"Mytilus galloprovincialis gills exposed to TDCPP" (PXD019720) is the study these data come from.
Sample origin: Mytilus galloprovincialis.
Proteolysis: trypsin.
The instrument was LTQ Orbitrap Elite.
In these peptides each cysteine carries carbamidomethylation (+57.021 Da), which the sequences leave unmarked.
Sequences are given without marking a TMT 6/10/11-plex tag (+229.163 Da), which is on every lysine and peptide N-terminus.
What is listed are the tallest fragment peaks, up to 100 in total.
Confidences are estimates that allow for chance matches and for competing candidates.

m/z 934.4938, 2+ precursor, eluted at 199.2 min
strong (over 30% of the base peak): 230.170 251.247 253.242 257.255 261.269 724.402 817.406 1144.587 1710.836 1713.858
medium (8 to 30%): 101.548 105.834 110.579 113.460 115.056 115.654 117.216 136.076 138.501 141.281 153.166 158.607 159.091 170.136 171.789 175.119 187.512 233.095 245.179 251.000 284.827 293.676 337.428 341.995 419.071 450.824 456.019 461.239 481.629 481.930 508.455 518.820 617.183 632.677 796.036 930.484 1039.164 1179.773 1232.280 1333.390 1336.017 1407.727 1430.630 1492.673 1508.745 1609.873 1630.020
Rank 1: ACLNELVDYITATR
Probability: 0.90
Modified residues: only the fixed ones
Molecular formula: C78[13C]4H135N20[15N]O26S
Share of listed intensity explained: 21%
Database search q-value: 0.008
Order not shown by the fragments: A1-C2, L3-E5, V7-D8, Y9-T13
Fragment annotation: 175.119 = y1, 724.402 = y6, 461.239 = b2, 817.406 = b5, 930.484 = b6, 1144.587 = b8, 136.076 = immonium Y, 230.170 = tag ion